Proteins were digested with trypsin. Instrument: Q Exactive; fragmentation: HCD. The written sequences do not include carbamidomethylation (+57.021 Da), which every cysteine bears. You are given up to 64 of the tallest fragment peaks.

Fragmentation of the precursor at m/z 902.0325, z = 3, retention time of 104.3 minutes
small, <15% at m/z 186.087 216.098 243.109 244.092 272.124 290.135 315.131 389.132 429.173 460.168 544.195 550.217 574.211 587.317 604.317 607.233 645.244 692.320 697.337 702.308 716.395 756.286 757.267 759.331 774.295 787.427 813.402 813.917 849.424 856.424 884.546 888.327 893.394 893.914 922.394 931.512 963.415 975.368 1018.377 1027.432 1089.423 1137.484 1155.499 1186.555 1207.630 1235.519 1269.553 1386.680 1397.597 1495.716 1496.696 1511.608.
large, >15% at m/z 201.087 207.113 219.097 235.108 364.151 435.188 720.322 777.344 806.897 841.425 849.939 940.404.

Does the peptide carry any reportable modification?
Yes, namely deamidation on N5.

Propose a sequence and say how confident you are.
YAEAN[Deamidated]GLGYSQNQNSDQTDGDANAEA
P(correct): 0.98

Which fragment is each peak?
219.097 (y2); 290.135 (y3); 235.108 (b2); 364.151 (b3); 435.188 (b4); 550.217 (b5); 607.233 (b6); 720.322 (b7); 777.344 (b8); 940.404 (b9); 1027.432 (b10); 1155.499 (b11); 1269.553 (b12); 1397.597 (b13); 201.087 (y2-H2O); 272.124 (y3-H2O); 702.308 (b7-H2O); 759.331 (b8-H2O); 922.394 (b9-H2O); 1137.484 (b11-H2O); 207.113 (a2); 186.087 (internal AN); 216.098 (internal SQ); 243.109 (internal QN); 244.092 (internal DQ); 315.131 (internal NAE); 389.132 (internal TDGD); 460.168 (internal DQTD)